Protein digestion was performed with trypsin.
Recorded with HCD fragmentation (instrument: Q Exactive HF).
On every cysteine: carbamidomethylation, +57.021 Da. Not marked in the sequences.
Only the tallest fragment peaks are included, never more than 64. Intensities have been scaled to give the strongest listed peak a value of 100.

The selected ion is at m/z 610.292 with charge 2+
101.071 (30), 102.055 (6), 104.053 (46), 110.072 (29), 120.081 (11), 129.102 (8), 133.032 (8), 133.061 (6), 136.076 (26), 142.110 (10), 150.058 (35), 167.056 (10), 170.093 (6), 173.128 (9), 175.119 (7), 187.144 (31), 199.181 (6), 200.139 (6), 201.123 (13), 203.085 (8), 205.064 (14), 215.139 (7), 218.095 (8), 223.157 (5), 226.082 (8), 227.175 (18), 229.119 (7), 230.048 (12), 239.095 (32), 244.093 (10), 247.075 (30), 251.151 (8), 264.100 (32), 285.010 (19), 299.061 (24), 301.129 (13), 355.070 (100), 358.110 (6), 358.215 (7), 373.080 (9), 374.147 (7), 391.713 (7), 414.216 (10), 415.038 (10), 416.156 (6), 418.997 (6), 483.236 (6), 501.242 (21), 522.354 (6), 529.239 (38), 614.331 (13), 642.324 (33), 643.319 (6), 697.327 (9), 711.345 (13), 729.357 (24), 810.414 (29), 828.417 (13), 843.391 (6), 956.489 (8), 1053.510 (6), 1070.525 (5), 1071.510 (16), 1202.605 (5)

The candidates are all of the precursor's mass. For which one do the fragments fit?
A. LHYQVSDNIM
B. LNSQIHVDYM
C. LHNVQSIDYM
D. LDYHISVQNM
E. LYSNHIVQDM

The answer is D, LDYHISVQNM.

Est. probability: 99%
Fragment assignments:
- immonium Q, 101.07
- immonium M, 104.05
- immonium H, 110.07
- immonium Y, 136.08
- y1, 150.06
- a2, 201.12
- b2, 229.12
- y2-NH3, 247.08
- y2, 264.10
- y3-H2O, 374.15
- YHI internal, 414.22
- DYH internal, 416.16
- a4, 501.24
- b4, 529.24
- a5, 614.33
- b5, 642.32
- b6-H2O, 711.35
- b6, 729.36
- b7-H2O, 810.41
- b7, 828.42
- b8, 956.49
- b9-NH3, 1053.51
- b9, 1070.53